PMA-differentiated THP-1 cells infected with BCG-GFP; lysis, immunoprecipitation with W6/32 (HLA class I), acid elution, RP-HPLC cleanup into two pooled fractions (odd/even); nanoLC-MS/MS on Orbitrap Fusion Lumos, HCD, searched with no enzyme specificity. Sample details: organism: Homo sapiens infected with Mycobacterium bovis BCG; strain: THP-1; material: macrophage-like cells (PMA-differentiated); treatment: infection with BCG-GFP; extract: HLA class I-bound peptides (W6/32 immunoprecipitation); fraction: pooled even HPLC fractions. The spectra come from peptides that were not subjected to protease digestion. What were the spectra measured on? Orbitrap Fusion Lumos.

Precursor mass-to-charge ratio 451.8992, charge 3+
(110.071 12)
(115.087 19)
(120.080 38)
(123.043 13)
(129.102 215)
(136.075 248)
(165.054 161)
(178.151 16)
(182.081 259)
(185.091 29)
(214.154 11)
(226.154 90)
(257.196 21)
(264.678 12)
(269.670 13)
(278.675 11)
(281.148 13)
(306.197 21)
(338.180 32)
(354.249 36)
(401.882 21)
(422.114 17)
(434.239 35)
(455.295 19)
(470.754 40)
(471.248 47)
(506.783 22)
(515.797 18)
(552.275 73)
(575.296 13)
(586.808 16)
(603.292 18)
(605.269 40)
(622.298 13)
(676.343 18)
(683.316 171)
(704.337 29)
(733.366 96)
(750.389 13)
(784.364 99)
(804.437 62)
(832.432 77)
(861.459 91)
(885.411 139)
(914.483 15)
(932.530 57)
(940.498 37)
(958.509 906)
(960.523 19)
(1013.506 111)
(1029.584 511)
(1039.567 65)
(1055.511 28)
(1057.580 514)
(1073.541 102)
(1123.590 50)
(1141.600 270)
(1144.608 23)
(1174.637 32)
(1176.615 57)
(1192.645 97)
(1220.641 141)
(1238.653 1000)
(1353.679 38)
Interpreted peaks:
* 136.075 = Y immonium
* 182.081 = y1
* 185.091 = a2
* 226.154 = internal PK
* 257.196 = internal KK
* 281.148 = y2
* 354.249 = internal PKK
* 455.295 = internal PKKT
* 470.754 = b8-H2O(2+)
* 471.248 = b8-NH3(2+)
* 552.275 = y4
* 586.808 = b10(2+)
* 683.316 = y5
* 784.364 = y6
* 885.411 = y7
* 940.498 = b8-H2O
* 958.509 = b8
* 1013.506 = y8
* 1073.541 = b9
* 1123.590 = y9-H2O
* 1141.600 = y9
* 1220.641 = y10-H2O
* 1238.653 = y10
* 1353.679 = prec
Assignment: DPKKTTMRDVY
Assignment confidence: confident, 99%
Modified residues: none; Calculated monoisotopic mass: 1352.6758 Da; Precursor mass error: -0.0 ppm; Matched intensity: 61%; Backbone bonds with an ion: 10 of 10; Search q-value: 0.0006; From protein: Rab GDP dissociation inhibitor beta (GDI2, P50395); Protein positions: 162-172; Residues the ladder does not order: none